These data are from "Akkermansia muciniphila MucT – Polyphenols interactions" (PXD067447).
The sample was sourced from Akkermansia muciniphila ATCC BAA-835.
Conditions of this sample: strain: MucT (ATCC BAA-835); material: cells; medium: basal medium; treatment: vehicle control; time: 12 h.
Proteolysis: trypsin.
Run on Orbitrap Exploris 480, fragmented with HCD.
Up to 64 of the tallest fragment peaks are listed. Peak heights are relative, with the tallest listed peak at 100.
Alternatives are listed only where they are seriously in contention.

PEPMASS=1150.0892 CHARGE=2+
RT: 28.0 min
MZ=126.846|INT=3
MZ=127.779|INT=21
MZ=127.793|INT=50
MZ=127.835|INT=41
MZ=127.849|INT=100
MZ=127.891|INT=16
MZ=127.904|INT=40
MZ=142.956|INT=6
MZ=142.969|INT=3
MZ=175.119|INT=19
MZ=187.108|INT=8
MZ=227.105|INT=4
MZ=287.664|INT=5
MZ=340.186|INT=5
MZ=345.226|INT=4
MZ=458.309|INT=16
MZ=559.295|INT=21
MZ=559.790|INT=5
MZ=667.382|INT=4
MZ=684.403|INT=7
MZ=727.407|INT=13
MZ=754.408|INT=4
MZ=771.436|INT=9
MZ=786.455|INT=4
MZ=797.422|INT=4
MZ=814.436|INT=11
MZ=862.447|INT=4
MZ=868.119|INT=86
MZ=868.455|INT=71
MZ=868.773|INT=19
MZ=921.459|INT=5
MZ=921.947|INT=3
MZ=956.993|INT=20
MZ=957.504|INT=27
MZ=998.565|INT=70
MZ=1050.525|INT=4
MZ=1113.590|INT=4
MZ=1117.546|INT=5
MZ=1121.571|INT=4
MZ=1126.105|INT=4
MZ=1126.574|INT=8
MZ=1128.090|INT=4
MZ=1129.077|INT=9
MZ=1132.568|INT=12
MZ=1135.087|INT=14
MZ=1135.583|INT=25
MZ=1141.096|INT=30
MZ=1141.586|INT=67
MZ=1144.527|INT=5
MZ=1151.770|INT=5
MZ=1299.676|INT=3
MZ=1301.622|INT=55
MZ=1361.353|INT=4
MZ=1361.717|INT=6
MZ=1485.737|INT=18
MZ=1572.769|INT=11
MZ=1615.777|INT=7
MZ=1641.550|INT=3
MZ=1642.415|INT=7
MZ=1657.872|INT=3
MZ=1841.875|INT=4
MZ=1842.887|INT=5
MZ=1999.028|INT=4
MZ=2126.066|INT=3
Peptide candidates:
1. LSGEALRSPGSMDNISPEIVAR 0.90
PTMs: none
Theoretical neutral mass: 2298.1638 Da
Mass error: +0.0 ppm
Share of listed intensity explained: 39%
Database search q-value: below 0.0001
Source protein: Uridylate kinase (pyrH, B2UKM0)
Measured neutral mass: 2298.164 Da
Ion assignments: 998.57 y9; 1141.59 p-NH3²⁺; 1301.62 b13; 1141.10 p-H2O²⁺; 957.50 y18²⁺ isotope; 956.99 y18²⁺; 175.12 y1; 1485.74 y14; 458.31 y4; 727.41 b7; 814.44 b8; 1572.77 y15; 771.44 y7; 1615.78 b16; 684.40 y6; 1842.89 b18 isotope; 340.19 int. PEI; 345.23 y3; 1113.59 y10; 797.42 b8-NH3; 667.38 y6-NH3; 1841.88 b18; 754.41 y7-NH3